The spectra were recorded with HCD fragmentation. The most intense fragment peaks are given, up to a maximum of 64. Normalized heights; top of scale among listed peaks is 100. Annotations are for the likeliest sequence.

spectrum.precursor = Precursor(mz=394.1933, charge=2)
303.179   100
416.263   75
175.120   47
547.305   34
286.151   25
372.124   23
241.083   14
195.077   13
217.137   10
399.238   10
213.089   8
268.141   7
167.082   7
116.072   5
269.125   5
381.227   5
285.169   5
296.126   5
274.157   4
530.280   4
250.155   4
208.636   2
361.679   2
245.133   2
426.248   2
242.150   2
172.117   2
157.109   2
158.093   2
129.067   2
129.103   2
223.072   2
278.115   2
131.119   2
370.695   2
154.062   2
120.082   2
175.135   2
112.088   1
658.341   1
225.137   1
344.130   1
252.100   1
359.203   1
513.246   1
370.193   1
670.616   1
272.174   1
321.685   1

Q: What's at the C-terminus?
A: The residue is arginine (R).

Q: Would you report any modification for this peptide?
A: Yes, this peptide carries cyclisation to pyroglutamate on the N-terminus.

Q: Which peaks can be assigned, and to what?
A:
303.179 y2
416.263 y3
175.120 y1
547.305 y4
286.151 y2-17
372.124 b3
241.083 b2
217.137 internal ML-28
399.238 y3-17
213.089 a2
285.169 y2-18
274.157 y4^2+
530.280 y4-17
245.133 internal ML
242.150 internal LQ
157.109 y1-18
158.093 y1-17
223.072 b2-18
112.088 immonium R-17
658.341 y5-18
344.130 a3

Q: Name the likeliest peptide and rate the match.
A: (pyro)-QEMLQR
Conf.: 0.90

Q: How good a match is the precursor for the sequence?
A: The m/z should be 394.1920 in theory, so the error is +3.3 ppm.

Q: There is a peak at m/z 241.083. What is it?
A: At m/z 241.083 the ion is b2, which denotes the first 2 residues (QE), charge 1+.

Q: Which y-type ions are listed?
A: y1, y2, y3 and y4.